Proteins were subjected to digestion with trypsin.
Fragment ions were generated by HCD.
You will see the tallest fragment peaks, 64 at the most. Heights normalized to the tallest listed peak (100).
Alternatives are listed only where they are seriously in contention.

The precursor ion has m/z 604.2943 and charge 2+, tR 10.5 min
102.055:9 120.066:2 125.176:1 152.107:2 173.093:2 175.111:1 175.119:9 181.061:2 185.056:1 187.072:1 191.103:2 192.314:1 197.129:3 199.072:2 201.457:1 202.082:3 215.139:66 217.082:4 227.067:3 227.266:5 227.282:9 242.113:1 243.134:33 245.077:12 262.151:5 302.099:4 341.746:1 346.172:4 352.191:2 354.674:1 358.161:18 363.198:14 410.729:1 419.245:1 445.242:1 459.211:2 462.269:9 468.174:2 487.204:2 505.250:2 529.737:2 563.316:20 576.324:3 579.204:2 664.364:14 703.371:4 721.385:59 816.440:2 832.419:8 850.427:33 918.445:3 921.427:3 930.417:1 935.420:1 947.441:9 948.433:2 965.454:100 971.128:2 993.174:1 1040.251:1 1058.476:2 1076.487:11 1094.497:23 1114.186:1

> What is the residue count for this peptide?
Its length is 11 residues.

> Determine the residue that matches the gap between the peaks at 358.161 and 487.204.
The residue matching the gap of 129.043 is glutamate (E), residue mass 129.043.

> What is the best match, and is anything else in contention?
LEDEGTTVTSR (confidence 0.99)

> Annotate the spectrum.
102.055 (E immonium); 175.119 (y1); 187.072 (int(EG)); 215.139 (a2); 217.082 (int(ED-CO)); 227.067 (int(ED-H2O)); 243.134 (b2); 245.077 (int(ED)); 262.151 (y2); 302.099 (int(DEG)); 346.172 (y3-NH3); 352.191 (y7-H2O^2+); 358.161 (b3); 363.198 (y3); 445.242 (y4-NH3); 459.211 (a4); 462.269 (y4); 487.204 (b4); 563.316 (y5); 664.364 (y6); 703.371 (y7-H2O); 721.385 (y7); 832.419 (y8-H2O); 850.427 (y8); 947.441 (y9-H2O); 948.433 (y9-NH3); 965.454 (y9); 1076.487 (y10-H2O); 1094.497 (y10)